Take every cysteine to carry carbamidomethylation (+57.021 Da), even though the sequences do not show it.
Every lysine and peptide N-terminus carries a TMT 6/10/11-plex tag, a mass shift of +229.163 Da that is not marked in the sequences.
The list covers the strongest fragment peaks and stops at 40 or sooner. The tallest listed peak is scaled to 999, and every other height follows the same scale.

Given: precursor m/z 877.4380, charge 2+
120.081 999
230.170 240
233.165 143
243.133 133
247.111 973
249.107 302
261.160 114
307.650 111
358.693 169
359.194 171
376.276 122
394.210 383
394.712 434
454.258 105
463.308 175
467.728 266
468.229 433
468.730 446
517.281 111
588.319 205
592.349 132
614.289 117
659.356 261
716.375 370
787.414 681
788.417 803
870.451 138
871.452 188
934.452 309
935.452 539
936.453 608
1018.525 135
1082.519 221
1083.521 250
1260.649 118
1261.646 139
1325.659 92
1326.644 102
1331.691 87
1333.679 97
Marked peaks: 120.08 Imm-F, 247.11 y2, 787.41 b7, 716.38 b6, 934.45 b8, 659.36 b5, 230.17 intact tag, 588.32 b4, 870.45 b8-CH4SO, 517.28 b3
Best candidate: GTEAAGAM(+15.99)FLEAIPM [99%]
Chemical formula: C74[13C]4H125N16[15N]O24S2; Precursor mass error: -0.8 ppm; Share of listed intensity explained: 38%; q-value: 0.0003; Order taken from the database: G1-E3, F9-I13, P14-M15

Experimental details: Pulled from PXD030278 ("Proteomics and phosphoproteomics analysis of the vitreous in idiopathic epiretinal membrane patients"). The biological source of the sample is Homo sapiens. The sample: material: vitreous humor. enzyme=trypsin. The measurements used Orbitrap Exploris 480 as the mass spectrometer and HCD for fragmentation.